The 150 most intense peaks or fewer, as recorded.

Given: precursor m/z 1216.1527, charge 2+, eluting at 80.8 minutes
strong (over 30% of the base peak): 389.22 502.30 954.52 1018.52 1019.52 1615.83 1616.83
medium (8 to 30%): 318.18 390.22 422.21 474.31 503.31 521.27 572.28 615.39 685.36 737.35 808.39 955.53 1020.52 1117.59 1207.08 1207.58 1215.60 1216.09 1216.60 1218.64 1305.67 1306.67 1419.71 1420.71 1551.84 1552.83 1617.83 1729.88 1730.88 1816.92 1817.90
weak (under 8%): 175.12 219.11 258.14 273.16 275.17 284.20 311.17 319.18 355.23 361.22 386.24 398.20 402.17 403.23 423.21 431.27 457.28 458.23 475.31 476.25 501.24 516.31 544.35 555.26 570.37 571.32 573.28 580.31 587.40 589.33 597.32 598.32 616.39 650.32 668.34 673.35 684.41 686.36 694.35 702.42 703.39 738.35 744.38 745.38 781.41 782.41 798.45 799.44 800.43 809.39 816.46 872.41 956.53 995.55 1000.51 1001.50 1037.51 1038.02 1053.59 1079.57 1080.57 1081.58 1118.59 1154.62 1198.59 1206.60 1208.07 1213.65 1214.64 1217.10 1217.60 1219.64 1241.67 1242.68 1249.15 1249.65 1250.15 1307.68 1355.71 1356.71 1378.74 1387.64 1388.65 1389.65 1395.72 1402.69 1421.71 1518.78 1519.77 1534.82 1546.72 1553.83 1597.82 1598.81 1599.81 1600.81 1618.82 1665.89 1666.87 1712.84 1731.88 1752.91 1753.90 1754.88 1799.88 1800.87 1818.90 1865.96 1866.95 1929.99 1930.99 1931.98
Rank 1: AFVAIISNPVNSTVPIASEVM(ox)QK - 0.99
Mods: oxidation on M21 | Calculated monoisotopic mass: 2430.2828 Da | Error: +3.3 ppm | Share of listed intensity explained: 72% | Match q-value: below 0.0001 | Protein match: Malate dehydrogenase (A0A7M7Q803) | Residues: 138-160 | Species: Nasonia vitripennis | Observed mass: 2430.291 Da | Order not shown by the fragments: A1-F2, P15-I16, Q22-K23
Peak identities: 219.11 b2 | 258.14 y2-NH3 | 275.17 y2 | 284.20 int(VAI) | 311.17 int(NPV) | 318.18 b3 | 319.18 b3 M+1 | 361.22 a4 | 389.22 b4 | 390.22 b4 M+1 | 398.20 int(SNPV) | 422.21 y3 | 423.21 y3 M+1 | 431.27 int(FVAI) | 474.31 a5 | 475.31 a5 M+1 | 502.30 b5 | 503.31 b5 M+1 | 521.27 y4 | 597.32 int(PIASEV) | 598.32 int(PVNSTV) | 615.39 b6 | 616.39 b6 M+1 | 650.32 y5 | 673.35 y6-CH4SO | 684.41 b7-H2O | 702.42 b7 | 737.35 y6 | 738.35 y6 M+1 | 798.45 b8-H2O | 799.44 b8-NH3 | 808.39 y7 | 809.39 y7 M+1 | 816.46 b8 | 954.52 y9-CH4SO | 955.53 y9-CH4SO M+1 | 956.53 y9-CH4SO M+2 | 995.55 b10-NH3 | 1000.51 y9-H2O | 1001.50 y9-NH3 | 1018.52 y9 | 1019.52 y9 M+1 | 1020.52 y9 M+2 | 1053.59 y10-CH4SO | 1117.59 y10 | 1118.59 y10 M+1 | 1213.65 b12 | 1218.64 y11 | 1219.64 y11 M+1 | 1241.67 y12-CH4SO | 1305.67 y12 | 1306.67 y12 M+1 | 1307.68 y12 M+2 | 1355.71 y13-CH4SO | 1356.71 y13-CH4SO M+1 | 1402.69 y13-NH3 | 1419.71 y13 | 1420.71 y13 M+1 | 1421.71 y13 M+2 | 1518.78 y14 | 1519.77 y14 M+1 | 1551.84 y15-CH4SO | 1552.83 y15-CH4SO M+1 | 1553.83 y15-CH4SO M+2 | 1597.82 y15-H2O | 1598.81 y15-NH3 | 1599.81 y15-NH3 M+1 | 1600.81 y15-NH3 M+2 | 1615.83 y15 | 1616.83 y15 M+1 | 1617.83 y15 M+2 | 1712.84 y16-NH3 | 1729.88 y16 | 1730.88 y16 M+1 | 1731.88 y16 M+2 | 1752.91 y17-CH4SO | 1753.90 y17-CH4SO M+1 | 1799.88 y17-NH3 | 1800.87 y17-NH3 M+1 | 1816.92 y17 | 1929.99 y18 | 1930.99 y18 M+1 | 1931.98 y18 M+2

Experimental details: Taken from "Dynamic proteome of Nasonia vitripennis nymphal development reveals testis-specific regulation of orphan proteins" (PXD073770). The material is from Nasonia vitripennis. Digestion enzyme: trypsin. MS instrument: Q Exactive HF.